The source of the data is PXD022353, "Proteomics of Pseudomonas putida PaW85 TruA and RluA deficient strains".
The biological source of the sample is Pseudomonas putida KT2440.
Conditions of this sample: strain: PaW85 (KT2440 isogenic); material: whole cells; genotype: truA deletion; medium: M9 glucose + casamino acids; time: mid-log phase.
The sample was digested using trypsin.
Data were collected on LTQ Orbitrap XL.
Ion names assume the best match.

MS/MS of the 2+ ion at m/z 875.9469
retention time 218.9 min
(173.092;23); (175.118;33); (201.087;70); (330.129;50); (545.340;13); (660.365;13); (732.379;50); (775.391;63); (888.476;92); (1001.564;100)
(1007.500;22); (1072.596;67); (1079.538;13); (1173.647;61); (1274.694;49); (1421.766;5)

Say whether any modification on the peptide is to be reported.
None to report.

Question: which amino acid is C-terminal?
R (arginine).

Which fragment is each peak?
1001.564 -> y_9, 888.476 -> y_8, 201.087 -> b_2, 1072.596 -> y_10, 775.391 -> y_7, 1173.647 -> y_11, 330.129 -> b_3, 1274.694 -> y_12, 175.118 -> y_1, 173.092 -> a_2, 660.365 -> y_6, 545.340 -> y_5, 1421.766 -> y_13

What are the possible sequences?
AEEFTTALIDDVTAVR (high)